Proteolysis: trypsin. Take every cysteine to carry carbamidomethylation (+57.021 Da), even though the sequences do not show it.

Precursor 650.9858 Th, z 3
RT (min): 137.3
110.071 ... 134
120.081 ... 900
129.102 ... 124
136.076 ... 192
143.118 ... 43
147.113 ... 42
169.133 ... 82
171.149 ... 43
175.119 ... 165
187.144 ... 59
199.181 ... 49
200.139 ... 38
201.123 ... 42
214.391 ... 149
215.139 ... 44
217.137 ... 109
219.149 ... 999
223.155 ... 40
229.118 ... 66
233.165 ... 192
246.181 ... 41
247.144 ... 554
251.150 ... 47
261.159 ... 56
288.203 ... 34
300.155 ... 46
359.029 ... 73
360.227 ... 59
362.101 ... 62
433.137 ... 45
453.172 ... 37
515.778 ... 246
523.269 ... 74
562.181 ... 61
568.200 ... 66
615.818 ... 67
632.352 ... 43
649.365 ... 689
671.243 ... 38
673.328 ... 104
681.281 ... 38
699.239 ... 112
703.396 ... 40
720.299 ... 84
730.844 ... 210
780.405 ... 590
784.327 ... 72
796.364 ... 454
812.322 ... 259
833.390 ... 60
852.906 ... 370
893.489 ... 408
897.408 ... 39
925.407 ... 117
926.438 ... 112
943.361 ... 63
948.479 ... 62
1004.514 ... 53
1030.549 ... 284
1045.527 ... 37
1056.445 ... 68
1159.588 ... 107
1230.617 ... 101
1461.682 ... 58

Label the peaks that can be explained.
y1+ +R 175.119, y2+ +L 288.203, y5+ +PTY 649.365, y6+ +M 780.405, y7+ +L 893.489, y8+ +H 1030.549, y8++ 515.778, y9+ +E 1159.588, y10+ +A 1230.617, y10++ 615.818, y11++ +D 673.328, y12++ +D 730.844, y13++ +M 796.364, y14++ +I 852.906, y15++ +F 926.438, b2+ +VF 247.144, b3+ +I 360.227, a2+ 219.149, int. HL-CO 223.155, int. FI-CO 233.165, int. HL 251.150, int. FI 261.159, int. MDD 362.101, int. MDDA 433.137, int. DAEH 453.172, Imm-H 110.071, Imm-F 120.081, Imm-Y 136.076

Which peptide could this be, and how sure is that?
VFIMDDAEHLMPTYLR
Posterior probability: 99%

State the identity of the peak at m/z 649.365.
m/z 649.365 is identified as y5+, representing the last 5 residues (PTYLR), charge 1+.

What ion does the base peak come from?
The m/z 219.149 peak is a2+, meaning the first 2 residues (VF), charge 1+, minus CO.